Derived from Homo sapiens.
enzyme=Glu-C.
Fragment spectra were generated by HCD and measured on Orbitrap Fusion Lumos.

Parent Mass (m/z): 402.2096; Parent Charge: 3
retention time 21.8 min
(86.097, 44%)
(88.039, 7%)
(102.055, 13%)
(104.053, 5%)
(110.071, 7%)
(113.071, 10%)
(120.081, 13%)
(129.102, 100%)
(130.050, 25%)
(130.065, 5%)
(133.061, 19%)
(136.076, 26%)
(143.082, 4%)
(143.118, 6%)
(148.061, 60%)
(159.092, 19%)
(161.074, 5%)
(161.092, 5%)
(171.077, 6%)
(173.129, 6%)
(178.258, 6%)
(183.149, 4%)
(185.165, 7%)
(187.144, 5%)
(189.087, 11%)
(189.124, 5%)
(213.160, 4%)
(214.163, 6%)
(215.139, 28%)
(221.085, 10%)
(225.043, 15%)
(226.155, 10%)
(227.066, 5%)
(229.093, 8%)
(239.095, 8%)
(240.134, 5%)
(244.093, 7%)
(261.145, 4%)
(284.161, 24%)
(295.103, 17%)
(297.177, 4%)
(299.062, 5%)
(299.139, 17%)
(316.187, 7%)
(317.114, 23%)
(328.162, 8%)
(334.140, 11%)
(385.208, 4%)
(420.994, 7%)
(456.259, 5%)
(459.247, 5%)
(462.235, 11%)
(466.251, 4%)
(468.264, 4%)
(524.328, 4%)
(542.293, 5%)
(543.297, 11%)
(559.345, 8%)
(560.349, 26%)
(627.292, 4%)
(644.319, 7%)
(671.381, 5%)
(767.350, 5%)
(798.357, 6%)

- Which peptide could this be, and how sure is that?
  VGMKNNVKWE
Chance of being right: 0.99

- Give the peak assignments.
  129.102 [a2], 148.061 [y1], 130.050 [y1-H2O], 159.092 [immonium W], 102.055 [immonium E], 543.297 [y4-H2O], 462.235 [y3], 334.140 [y2], 328.162 [NNV internal], 644.319 [b6], 459.247 [y7 2+], 104.053 [immonium M], 456.259 [KNNV internal], 627.292 [b6-NH3]

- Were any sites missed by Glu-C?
  None.

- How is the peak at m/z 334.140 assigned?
  The ion y2 accounts for m/z 334.140: the last 2 residues (WE), charge 1+.